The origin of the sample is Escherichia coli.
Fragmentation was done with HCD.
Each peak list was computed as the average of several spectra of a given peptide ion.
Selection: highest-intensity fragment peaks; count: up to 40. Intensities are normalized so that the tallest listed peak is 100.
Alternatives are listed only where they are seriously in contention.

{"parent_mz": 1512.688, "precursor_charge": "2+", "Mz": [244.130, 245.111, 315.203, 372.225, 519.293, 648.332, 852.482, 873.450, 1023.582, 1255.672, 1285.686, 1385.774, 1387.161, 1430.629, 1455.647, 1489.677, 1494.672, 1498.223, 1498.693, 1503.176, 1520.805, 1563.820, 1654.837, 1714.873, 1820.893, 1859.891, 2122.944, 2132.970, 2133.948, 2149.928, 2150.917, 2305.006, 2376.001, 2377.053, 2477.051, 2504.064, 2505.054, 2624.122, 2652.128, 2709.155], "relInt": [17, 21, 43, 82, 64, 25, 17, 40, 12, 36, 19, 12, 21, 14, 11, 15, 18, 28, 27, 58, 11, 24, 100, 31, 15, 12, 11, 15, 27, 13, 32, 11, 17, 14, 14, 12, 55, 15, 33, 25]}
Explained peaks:
y3: 315.20
y4: 372.23
y5: 519.29
y6: 648.33
y9: 873.45
b27-18^2: 1430.63
b19-18: 2133.95
b22: 2377.05
Candidate peptides:
* SYTCNQFSLSSERPMIGFCPGAEFGPAK (possible, 60%)